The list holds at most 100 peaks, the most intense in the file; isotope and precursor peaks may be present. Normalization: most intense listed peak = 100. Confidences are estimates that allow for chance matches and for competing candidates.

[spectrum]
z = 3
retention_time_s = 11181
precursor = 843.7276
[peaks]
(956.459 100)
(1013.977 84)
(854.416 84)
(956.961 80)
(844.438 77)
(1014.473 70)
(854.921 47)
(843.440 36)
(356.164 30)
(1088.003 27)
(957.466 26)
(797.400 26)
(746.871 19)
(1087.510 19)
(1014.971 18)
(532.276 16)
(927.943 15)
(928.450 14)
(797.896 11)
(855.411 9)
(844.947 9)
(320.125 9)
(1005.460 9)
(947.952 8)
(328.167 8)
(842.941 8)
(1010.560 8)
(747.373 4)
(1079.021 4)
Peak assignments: 532.28 -> y10^2 | 746.87 -> y14^2 | 797.40 -> y15^2 | 854.42 -> y16^2 | 927.94 -> y17^2 | 956.46 -> y18^2 | 1013.98 -> y19^2 | 1087.51 -> y20^2 | 356.16 -> b3 | 947.95 -> y18-17^2 | 1005.46 -> y19-17^2 | 328.17 -> a3 | 320.13 -> int FDG | 747.37 -> y14^2 13C | 797.90 -> y15^2 13C | 854.92 -> y16^2 13C | 928.45 -> y17^2 13C | 956.96 -> y18^2 13C | 957.47 -> y18^2 13C2 | 1014.47 -> y19^2 13C | 1014.97 -> y19^2 13C2 | 1088.00 -> y20^2 13C
Sequence: (pyro)-QMIFDGFNTSNEVGRTEAVSTSR, highly likely, 90%
Modifications: cyclisation to pyroglutamate on the N-terminus | Calculated mass: 2528.1602 Da | Error: +0.3 ppm | Share of listed intensity explained: 83% | Cleavages seen: 8 of 22 | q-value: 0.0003 | From protein: Agglutination protein (tolC, Q88EE6) | Residues: 102-124 | Protein's organism: Pseudomonas putida | Precursor neutral mass: 2528.161 Da | Stretches of unproven order: Q1-I3, S10-V13, G14-R23

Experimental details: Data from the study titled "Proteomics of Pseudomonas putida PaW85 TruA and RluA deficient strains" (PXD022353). Sample species: Pseudomonas putida KT2440. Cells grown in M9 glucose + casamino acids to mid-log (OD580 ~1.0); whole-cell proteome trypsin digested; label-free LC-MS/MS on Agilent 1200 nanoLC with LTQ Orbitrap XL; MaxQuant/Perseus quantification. Proteins were cut into peptides with trypsin. Measurements were performed with LTQ Orbitrap XL as the instrument.